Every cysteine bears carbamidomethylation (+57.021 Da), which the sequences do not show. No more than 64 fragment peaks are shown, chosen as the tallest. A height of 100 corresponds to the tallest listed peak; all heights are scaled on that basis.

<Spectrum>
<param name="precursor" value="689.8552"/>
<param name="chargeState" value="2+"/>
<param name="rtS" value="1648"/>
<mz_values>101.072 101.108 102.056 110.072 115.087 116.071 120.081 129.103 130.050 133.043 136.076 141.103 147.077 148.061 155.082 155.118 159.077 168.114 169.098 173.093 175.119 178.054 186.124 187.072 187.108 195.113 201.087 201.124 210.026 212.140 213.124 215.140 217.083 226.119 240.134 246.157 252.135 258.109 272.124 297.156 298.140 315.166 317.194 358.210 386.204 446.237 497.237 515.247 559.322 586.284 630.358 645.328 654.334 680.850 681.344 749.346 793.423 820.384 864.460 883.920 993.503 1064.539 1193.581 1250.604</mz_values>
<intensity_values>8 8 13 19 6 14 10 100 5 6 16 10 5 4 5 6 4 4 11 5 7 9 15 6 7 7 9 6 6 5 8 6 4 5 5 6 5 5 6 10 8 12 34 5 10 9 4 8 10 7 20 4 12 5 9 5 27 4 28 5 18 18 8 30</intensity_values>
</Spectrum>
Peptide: KGEAEAYAIEARA
Conf.: firm
Modified residues: none | Elemental formula: C59H95N17O21 | Error: +5.1 ppm | Bond coverage: 12 of 12 | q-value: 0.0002 | Neutral mass: 1377.696 Da | Order not shown by the fragments: none
Matched peaks:
- 317.194: y3
- 1250.604: y12
- 864.460: y8
- 793.423: y7
- 630.358: y6
- 993.503: y9
- 1064.539: y10
- 136.076: Y immonium
- 186.124: b2
- 102.056: E immonium
- 315.166: b3
- 169.098: b2-17
- 386.204: b4
- 559.322: y5
- 297.156: b3-18
- 201.087: EA internal
- 681.344: precursor-17^2+
- 446.237: y4
- 101.108: a1
- 1193.581: y11
- 298.140: b3-17
- 515.247: b5
- 586.284: b6
- 187.072: GE internal
- 246.157: y2
- 272.124: AEA internal
- 173.093: EA-28 internal
- 680.850: precursor-18^2+
- 258.109: GEA internal
- 749.346: b7
- 358.210: a4
- 497.237: b5-18
- 820.384: b8
- 159.077: GE-28 internal
- 168.114: b2-18
- 645.328: b12^2+

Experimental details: This one is from Macrostomum lignano. Sample conditions: strain: DV1; material: tail tissue; extract: deglycosylated. enzyme=Lys-N. MS2 spectra: HCD, acquired on Q Exactive.